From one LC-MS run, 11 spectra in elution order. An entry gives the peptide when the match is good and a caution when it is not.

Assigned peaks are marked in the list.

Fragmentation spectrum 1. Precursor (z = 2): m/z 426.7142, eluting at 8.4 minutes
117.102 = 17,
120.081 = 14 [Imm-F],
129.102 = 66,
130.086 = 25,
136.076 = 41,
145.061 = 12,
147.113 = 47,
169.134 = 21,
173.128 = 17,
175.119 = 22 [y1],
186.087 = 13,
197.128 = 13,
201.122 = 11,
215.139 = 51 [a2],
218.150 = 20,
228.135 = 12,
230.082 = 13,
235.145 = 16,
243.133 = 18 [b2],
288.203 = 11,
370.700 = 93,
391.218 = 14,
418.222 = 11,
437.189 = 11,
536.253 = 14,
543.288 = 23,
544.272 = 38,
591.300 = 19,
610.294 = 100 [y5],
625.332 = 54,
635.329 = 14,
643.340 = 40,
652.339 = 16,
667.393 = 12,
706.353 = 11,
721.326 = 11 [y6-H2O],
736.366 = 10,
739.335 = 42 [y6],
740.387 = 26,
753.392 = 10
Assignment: LESFNSR
Estimated probability: 0.30
Alternatives: other (confidence 0.70)

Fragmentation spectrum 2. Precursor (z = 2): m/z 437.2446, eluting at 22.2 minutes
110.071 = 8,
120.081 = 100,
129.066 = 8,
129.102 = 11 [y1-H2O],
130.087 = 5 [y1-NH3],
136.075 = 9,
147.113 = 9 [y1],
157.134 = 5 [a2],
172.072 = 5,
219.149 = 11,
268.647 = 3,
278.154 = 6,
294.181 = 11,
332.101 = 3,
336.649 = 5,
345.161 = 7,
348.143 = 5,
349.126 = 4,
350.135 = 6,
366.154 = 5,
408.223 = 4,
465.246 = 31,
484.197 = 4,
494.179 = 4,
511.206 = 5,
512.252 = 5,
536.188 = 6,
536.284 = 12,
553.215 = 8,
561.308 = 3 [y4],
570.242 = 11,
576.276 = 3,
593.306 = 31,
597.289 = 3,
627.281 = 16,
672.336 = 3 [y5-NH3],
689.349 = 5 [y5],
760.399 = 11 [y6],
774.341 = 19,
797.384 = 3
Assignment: IAQWLDK
Estimated probability: 0.80
Alternatives: IAQEREK (confidence 0.10); other (confidence 0.10)
Another precursor seems to contribute: NNHFGFGAGNFK/3 at m/z 437.21, with 294.181 y2, 366.154 b3, 408.223 y3, 465.246 y4, 536.284 y5, 570.242 b5, 593.306 y6

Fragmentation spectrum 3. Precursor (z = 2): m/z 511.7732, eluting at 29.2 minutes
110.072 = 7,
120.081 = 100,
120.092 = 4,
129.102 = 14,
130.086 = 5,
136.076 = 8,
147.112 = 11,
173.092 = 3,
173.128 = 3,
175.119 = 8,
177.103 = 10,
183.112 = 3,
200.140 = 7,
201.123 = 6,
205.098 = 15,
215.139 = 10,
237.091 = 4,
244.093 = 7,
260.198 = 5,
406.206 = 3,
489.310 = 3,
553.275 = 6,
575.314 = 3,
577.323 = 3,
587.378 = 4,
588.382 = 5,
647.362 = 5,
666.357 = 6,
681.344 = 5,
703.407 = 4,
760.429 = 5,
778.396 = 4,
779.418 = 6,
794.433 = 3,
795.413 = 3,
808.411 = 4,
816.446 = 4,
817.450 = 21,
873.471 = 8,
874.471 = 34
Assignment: unassigned

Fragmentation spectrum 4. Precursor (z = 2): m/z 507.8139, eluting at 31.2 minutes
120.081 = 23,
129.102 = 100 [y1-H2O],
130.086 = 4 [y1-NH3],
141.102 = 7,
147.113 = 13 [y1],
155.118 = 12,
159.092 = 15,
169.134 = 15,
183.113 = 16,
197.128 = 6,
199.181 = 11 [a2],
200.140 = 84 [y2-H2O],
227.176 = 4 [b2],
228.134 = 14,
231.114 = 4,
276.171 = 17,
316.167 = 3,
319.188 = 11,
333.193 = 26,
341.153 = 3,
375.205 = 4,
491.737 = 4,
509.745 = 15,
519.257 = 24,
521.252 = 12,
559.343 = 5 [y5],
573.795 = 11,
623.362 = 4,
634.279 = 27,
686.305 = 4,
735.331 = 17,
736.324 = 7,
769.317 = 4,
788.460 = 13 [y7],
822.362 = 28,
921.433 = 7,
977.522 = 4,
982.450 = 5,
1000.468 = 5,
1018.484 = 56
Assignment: LLTQLEVAK
Estimated probability: 0.55
Alternatives: other (confidence 0.45)
Another precursor seems to contribute: NLFKPVSTDGEWK/3 at m/z 507.60, with 228.134 b2, 333.193 y2, 375.205 b3, 519.257 y4, 634.279 y5, 735.331 y6, 822.362 y7, 921.433 y8, 1018.484 y9

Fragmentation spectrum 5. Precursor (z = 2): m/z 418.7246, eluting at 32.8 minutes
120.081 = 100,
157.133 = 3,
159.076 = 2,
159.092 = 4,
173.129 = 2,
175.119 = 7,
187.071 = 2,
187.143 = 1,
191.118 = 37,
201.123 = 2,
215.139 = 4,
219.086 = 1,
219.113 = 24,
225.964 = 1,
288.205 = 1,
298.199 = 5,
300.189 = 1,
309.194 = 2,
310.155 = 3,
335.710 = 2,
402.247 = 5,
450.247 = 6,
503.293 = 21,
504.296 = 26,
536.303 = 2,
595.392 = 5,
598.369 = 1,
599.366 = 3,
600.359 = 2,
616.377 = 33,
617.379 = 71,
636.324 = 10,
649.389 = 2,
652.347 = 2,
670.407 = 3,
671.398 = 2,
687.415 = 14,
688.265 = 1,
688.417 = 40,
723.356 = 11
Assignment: no confident match

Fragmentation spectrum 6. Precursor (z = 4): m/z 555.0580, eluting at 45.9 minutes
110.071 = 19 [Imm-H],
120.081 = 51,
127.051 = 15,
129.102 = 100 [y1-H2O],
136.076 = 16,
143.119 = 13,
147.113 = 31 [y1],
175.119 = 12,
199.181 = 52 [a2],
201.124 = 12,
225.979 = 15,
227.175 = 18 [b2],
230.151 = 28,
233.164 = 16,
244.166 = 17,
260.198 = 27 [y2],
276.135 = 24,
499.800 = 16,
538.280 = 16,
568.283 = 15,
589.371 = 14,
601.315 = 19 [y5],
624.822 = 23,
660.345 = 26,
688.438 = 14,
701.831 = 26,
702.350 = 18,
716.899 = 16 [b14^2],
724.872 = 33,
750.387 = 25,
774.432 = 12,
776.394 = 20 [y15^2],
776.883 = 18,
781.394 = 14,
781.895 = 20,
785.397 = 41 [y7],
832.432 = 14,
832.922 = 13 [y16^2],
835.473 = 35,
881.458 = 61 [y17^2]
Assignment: LLTKPLGGLDSHSLPSPEDLK
Estimated probability: 0.90
Precursor error: -1.1 ppm
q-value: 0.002

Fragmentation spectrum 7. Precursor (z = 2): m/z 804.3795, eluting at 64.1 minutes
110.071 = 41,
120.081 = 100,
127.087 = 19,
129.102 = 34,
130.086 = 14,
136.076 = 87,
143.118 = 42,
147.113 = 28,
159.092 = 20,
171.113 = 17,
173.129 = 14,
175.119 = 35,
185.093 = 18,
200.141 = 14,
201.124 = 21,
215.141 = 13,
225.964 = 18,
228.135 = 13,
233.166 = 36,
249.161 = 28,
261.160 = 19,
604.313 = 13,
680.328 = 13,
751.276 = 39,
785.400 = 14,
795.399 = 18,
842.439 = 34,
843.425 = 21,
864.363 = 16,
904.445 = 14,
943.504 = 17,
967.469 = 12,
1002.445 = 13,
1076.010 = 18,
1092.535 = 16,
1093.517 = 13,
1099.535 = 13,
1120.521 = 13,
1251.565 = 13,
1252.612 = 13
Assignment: no peptide assigned

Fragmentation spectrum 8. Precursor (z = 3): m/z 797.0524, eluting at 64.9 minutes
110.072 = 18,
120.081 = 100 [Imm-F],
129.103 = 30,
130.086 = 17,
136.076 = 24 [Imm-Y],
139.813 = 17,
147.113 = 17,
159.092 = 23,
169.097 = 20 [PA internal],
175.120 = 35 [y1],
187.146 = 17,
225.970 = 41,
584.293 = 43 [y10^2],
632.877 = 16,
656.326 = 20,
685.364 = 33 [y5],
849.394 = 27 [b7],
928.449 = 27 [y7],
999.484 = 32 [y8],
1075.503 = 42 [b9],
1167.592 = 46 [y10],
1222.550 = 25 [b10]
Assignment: DKTLFEDPEFPAANESLYFR
Estimated probability: 0.90
Precursor error: +3.3 ppm
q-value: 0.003

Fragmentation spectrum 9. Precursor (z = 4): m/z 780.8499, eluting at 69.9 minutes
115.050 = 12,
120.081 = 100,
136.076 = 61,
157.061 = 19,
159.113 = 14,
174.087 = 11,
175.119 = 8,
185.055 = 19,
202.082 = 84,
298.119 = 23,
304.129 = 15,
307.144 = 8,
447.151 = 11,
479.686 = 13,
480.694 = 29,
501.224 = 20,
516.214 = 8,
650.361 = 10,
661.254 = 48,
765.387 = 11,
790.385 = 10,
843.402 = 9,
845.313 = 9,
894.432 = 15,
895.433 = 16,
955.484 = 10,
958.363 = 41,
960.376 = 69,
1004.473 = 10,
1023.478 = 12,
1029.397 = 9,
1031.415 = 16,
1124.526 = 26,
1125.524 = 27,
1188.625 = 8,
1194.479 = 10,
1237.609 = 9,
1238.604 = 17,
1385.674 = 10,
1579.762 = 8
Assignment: not identified
A peptide near this m/z would explain some peaks: SVNEALNNLFITEEDYQALR/3 at m/z 780.39, with 175.119 y1, 650.361 y5, 765.387 y6, 894.432 y7, 955.484 b9, 1023.478 y8, 1124.526 y9, 1237.609 y10

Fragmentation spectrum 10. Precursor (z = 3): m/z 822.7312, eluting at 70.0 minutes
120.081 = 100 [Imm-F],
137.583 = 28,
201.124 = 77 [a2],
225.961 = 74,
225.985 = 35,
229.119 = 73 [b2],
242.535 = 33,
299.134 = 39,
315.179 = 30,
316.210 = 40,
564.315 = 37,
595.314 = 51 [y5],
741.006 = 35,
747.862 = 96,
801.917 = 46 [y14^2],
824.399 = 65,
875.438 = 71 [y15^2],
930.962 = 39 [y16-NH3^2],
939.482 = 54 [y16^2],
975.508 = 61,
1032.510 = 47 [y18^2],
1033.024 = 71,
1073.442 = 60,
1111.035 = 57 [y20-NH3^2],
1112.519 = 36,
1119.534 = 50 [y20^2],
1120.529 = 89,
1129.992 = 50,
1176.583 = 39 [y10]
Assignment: LDSSDAQFVDVLHTDIDSLGYR
Estimated probability: 0.90
Precursor error: +0.3 ppm
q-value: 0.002

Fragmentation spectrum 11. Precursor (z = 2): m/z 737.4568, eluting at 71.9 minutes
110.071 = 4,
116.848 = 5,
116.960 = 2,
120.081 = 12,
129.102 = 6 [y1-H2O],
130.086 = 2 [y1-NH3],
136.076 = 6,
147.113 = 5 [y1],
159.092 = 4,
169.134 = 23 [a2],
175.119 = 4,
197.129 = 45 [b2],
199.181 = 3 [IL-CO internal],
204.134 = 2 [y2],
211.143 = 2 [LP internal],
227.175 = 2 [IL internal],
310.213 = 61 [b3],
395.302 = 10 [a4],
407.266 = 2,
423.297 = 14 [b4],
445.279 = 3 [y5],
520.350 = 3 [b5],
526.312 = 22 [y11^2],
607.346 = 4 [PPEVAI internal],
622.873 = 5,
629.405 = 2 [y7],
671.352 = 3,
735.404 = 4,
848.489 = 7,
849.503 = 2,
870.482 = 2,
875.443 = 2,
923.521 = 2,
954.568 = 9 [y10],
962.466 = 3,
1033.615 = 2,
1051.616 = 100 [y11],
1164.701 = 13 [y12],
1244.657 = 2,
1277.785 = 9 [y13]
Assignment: PVILPPEVAIGALGK
Estimated probability: 0.90
Precursor error: +1.6 ppm

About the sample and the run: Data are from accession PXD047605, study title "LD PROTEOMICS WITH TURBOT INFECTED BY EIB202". In terms of species, the sample is from Scophthalmus maximus. Recorded for this sample: material: liver lipid droplets; time: 48 hours post-injection; treatment: PBS injection (control). The protease used was trypsin. Setup: Q Exactive HF, HCD.